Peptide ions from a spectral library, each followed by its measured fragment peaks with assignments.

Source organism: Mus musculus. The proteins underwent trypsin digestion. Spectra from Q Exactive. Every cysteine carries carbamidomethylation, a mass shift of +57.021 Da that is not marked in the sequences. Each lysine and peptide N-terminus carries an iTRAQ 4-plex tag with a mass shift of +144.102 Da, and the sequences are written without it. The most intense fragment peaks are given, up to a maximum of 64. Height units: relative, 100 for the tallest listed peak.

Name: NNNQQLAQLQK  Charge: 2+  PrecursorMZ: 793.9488
101.071 -> 19 Imm-Q
101.088 -> 11
102.055 -> 5
104.111 -> 9
109.029 -> 11
110.072 -> 22
112.087 -> 5
127.039 -> 12
129.066 -> 5
129.103 -> 12
136.076 -> 5
141.055 -> 10
145.109 -> 58 cleaved tag
145.114 -> 8
162.135 -> 5
167.082 -> 5
169.097 -> 5
175.119 -> 20
200.103 -> 10 internal-AQ
228.182 -> 17
229.094 -> 5 internal-NN
231.157 -> 17 a1
246.157 -> 9
259.152 -> 34 b1
291.215 -> 100 y1
301.199 -> 5
313.187 -> 13 internal-QLA
345.201 -> 5 a2
353.182 -> 5
373.195 -> 24 b2
388.267 -> 11
401.263 -> 24 y2-H2O
402.247 -> 49 y2-NH3
419.274 -> 48 y2
459.243 -> 6 a3
470.212 -> 11 b3-NH3
487.239 -> 46 b3
503.258 -> 10
504.265 -> 19
532.357 -> 49 y3
574.296 -> 9
587.303 -> 15 a4
598.269 -> 5 b4-NH3
615.297 -> 42 b4
624.840 -> 5
632.323 -> 14
642.406 -> 5 y4-H2O
643.389 -> 23 y4-NH3
660.415 -> 24 y4
715.358 -> 10 a5
726.329 -> 25 b5-NH3
731.453 -> 42 y5
743.355 -> 53 b5
785.935 -> 9
827.513 -> 5 y6-NH3
839.407 -> 9 b6-NH3
844.539 -> 15 y6
856.441 -> 23 b6
910.448 -> 9 b7-NH3
927.476 -> 21 b7
944.501 -> 5
955.569 -> 13 y7-NH3
1083.623 -> 8 y8-NH3
1442.786 -> 5
Certainty: secure